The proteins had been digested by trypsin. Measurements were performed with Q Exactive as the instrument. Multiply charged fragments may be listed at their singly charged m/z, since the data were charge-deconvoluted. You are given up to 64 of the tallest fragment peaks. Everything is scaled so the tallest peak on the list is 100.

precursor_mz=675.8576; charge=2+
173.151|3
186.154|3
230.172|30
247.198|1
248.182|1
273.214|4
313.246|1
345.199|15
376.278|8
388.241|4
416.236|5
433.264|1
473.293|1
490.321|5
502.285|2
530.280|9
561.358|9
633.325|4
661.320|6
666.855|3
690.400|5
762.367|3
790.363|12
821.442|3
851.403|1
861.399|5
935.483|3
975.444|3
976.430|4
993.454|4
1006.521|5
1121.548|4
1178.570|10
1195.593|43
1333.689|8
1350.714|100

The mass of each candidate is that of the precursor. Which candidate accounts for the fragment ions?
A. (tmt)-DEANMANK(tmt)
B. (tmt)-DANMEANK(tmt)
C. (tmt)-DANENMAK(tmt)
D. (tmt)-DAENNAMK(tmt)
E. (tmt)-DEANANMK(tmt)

(tmt)-DANMEANK(tmt), labeled B. Matching b and y ions: 8 for A, 14 for B, 8 for C, 6 for D and 4 for E.

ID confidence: near certain, 99%
Peak identities:
y1 +K(tmt): 376.278
y2 +N: 490.321
y3 +A: 561.358
y4 +E: 690.400
y5 +M: 821.442
y6 +N: 935.483
y7 +A: 1006.521
b1 +(tmt)-D: 345.199
b2 +A: 416.236
b3 +N: 530.280
b4 +M: 661.320
b5 +E: 790.363
b6 +A: 861.399
b7 +N: 975.444
y2-17: 473.293
a2: 388.241
a3: 502.285
a4: 633.325
a5: 762.367
prec-18^2: 666.855
prec: 1350.714
tag ion: 230.172